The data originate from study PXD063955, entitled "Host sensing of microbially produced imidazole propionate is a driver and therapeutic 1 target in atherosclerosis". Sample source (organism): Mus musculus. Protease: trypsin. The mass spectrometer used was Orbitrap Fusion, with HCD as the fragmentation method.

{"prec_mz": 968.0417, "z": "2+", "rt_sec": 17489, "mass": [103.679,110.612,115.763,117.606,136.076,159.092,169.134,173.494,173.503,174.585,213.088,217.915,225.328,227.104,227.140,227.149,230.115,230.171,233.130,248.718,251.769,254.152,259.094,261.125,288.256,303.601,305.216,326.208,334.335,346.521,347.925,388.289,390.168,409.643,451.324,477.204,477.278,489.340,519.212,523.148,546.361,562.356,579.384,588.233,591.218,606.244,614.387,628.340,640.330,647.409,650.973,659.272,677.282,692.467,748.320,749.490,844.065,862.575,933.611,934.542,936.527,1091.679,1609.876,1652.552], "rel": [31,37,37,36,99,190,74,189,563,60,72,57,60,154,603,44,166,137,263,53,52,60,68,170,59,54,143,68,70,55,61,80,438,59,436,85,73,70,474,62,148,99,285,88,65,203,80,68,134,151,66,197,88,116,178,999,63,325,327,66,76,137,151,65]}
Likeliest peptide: [Acetyl]-ALVPYEESAAIGLQK[TMTpro]
Match confidence: very high, 99%
Alternatives: none found
Modified residues: acetylation on the N-terminus and a TMTpro tag on K15; Molecular formula: C82[13C]7H144N18[15N]2O27; Theoretical neutral mass: 1934.0685 Da; Share of listed intensity explained: 53%; Bonds covered: 9 of 14; Neutral mass: 1934.069 Da
Explained peaks:
m/z 136.076: Imm-Y
m/z 227.140: b2
m/z 230.115: int. SAA
m/z 305.216: whole tag
m/z 326.208: b3
m/z 390.168: int. PYE
m/z 451.324: y1
m/z 519.212: int. PYEE
m/z 562.356: y2-NH3
m/z 579.384: y2
m/z 606.244: int. PYEES
m/z 677.282: int. PYEESA
m/z 692.467: y3
m/z 749.490: y4
m/z 862.575: y5
m/z 933.611: y6
m/z 1091.679: y8
m/z 1609.876: y12